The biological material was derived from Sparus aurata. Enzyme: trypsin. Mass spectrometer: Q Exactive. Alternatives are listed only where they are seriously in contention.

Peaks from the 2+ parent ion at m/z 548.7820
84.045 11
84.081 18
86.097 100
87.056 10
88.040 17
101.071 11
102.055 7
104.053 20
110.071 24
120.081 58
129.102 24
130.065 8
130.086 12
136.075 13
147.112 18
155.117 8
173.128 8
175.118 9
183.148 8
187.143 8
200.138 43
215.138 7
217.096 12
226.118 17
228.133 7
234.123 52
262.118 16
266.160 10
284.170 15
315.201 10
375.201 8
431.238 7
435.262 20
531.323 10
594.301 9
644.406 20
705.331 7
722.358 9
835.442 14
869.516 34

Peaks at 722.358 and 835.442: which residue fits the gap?
They sit 113.084 apart, and that matches leucine or isoleucine (L/I) (residue mass 113.084).

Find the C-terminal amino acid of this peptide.
Lysine, symbol K.

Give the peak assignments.
147.112 is y1, 284.170 is y2, 431.238 is y3, 594.301 is y4, 722.358 is y5, 835.442 is y6, 262.118 is b2, 375.201 is b3, 129.102 is y1-H2O, 130.086 is y1-NH3, 266.160 is y2-H2O, 705.331 is y5-NH3, 87.056 is a1, 234.123 is a2, 84.045 is immonium Q-NH3, 84.081 is immonium K-NH3, 86.097 is immonium L/I, 101.071 is immonium Q, 110.071 is immonium H, 120.081 is immonium F, 136.075 is immonium Y

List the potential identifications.
* NFLQYFHK | 0.99